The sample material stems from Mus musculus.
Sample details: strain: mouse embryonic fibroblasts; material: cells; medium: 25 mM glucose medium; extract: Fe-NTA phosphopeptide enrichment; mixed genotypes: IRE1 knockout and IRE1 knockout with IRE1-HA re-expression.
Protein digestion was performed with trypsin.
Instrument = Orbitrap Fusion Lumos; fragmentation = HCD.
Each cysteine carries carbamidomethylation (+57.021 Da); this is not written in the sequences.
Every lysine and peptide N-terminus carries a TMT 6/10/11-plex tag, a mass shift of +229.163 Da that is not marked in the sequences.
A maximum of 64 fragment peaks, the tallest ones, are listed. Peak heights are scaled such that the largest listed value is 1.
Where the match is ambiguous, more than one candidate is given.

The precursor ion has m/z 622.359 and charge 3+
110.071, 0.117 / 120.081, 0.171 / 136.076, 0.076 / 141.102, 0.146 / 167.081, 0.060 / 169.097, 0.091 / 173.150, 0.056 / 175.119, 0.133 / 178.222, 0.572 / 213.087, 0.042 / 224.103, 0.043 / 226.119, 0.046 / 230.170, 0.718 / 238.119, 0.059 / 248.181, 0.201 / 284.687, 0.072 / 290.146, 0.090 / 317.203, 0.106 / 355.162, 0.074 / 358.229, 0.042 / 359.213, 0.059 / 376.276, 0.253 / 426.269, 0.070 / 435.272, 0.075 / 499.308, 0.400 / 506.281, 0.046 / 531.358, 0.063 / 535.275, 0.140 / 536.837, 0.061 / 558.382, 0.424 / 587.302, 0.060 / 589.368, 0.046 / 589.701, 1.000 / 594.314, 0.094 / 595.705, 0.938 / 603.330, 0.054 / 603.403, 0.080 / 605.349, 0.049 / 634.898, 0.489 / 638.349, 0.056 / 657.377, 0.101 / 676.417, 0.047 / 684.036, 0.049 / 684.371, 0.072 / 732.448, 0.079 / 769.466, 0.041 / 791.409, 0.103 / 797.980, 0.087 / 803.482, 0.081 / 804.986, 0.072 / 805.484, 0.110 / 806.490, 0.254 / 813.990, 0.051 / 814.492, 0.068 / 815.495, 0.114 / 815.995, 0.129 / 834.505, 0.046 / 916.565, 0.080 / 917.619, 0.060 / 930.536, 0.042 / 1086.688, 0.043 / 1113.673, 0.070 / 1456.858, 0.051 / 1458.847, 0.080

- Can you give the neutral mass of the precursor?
  The calculation (m/z − 1.00728) × 3 returns 1864.055 Da.

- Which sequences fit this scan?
  SVT[Phospho]PVRIAENLK [0.99]

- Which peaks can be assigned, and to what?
  parent-H3PO4^3+ 589.701
cleaved tag 230.170
y(9)^2+ 634.898
b(3)-H3PO4 499.308
y(1) 376.276
b(1) 317.203
y(5) 803.482
y(6) 916.565
y(3) 603.403
y(4) 732.448
b(6)-H3PO4^2+ 426.269
y(7)^2+ 536.837
y(10)-H3PO4^2+ 676.417

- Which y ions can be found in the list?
  y1, y3, y4, y5, y6, y7 and y9.

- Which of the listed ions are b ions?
  b1.

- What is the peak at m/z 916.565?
  Assignment for m/z 916.565: y(6), i.e. the last 6 residues (IAENLK), charge 1+.